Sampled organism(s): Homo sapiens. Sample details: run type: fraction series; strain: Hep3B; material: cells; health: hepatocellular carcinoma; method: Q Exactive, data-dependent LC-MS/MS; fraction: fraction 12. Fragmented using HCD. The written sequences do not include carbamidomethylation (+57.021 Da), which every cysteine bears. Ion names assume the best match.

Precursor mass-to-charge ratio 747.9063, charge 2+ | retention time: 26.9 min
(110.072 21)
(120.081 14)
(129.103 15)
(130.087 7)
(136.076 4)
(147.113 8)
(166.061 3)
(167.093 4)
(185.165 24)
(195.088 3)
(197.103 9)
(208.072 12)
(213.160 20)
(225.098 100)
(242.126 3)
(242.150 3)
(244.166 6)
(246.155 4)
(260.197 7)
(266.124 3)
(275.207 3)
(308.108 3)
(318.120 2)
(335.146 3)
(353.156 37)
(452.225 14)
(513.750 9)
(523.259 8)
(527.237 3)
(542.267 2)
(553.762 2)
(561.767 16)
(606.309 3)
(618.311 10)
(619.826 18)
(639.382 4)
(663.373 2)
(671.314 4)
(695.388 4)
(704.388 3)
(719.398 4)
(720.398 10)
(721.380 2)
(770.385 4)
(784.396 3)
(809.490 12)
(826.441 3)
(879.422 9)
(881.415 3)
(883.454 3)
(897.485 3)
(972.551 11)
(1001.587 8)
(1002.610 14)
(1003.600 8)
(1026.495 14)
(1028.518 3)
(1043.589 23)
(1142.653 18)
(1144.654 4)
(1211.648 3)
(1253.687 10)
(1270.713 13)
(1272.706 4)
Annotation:
mz,ion
110.07,immonium H
129.10,y1-18
130.09,y1-17
136.08,immonium Y
147.11,y1
197.10,a2
225.10,b2
260.20,y2
266.12,internal HQ
335.15,b3-18
353.16,b3
452.23,b4
523.26,b5
561.77,b10^2+
618.31,b11^2+
639.38,y5
695.39,y12-18^2+
704.39,y12^2+
809.49,y7
972.55,y8
1043.59,y9
1142.65,y10
1253.69,y11-17
1270.71,y11
Proposed peptides: {"SHQVAYGLHELLK": 0.99}
Modifications: none
Elemental formula: C68H107N19O19
Precursor mass error: -0.7 ppm
Matched intensity: 59%
Cleavages seen: 10 of 12
Protein match: Golgi-specific brefeldin A-resistance guanine nucleotide exchange factor 1 (GBF1, Q92538)
Location: 1240-1252
Protein's organism: Homo sapiens
Residues whose order the peaks leave open: G7-L8, H9-E10